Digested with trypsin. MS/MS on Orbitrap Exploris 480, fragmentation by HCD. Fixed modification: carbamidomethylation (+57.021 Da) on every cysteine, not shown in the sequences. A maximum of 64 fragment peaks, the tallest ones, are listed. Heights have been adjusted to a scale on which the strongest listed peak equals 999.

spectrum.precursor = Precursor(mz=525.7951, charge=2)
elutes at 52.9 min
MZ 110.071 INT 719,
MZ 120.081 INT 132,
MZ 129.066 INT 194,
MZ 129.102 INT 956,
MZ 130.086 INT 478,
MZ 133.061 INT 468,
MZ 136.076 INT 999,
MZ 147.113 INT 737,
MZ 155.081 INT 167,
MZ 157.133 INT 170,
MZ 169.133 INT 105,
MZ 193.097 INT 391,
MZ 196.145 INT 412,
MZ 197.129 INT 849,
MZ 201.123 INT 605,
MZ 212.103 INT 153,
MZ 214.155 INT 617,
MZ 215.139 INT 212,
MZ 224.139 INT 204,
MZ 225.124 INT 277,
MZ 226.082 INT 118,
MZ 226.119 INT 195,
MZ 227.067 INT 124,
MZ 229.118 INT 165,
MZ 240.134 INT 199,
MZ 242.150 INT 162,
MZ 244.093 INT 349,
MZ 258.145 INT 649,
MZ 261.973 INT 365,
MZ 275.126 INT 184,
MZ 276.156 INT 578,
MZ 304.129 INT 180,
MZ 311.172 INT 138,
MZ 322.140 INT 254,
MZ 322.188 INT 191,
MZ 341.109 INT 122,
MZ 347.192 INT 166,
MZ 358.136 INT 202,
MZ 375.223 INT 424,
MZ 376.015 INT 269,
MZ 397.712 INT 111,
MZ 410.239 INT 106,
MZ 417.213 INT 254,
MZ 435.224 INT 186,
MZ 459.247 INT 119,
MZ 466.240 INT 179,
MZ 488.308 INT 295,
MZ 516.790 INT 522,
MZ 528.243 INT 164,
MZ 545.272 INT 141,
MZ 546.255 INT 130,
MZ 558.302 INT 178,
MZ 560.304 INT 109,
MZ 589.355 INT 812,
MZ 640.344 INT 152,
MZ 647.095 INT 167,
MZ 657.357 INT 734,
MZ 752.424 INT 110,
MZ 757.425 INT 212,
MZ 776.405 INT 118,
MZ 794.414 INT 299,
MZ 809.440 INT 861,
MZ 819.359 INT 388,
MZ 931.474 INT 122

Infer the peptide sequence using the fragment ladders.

In neutral form, the 2+ precursor at m/z 525.7951 has a mass of 1049.576 Da.

The y-ion series, read from the C-terminus, with a start of 19.018 (water plus a proton):
y1 147.113: +128.095 = K
y2 276.156: +129.043 = E
y3 375.223: +99.067 = V
y4 488.308: +113.085 = L/I
y5 589.355: +101.047 = T
y6 752.424: +163.069 = Y
y7 809.440: +57.016 = G
MH+ - last y ion: 241.14 = a gap that may be L/I + Q (this step gives no order)

These singly charged ions give only part of the sequence: {241.14}GYTLVEK. Leu and Ile weigh the same, so both are written L.

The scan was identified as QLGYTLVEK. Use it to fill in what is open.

241.14: QL, 241.143 by calculation
The peptide's calculated mass is 1049.576 Da.

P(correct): 0.99
What each peak is:
147.113,y(1)
276.156,y(2)
375.223,y(3)
488.308,y(4)
589.355,y(5)
752.424,y(6)
809.440,y(7)
242.150,b(2)
129.102,y(1)-18
130.086,y(1)-17
258.145,y(2)-18
224.139,b(2)-18
225.124,b(2)-17
545.272,b(5)-18
546.255,b(5)-17
757.425,b(7)-18
214.155,a(2)
516.790,parent-18^2
197.129,int. TL-18
201.123,int. VE-28
215.139,int. TL
229.118,int. VE
304.129,int. GYT-18
322.140,int. GYT
435.224,int. LGYT
136.076,immonium Y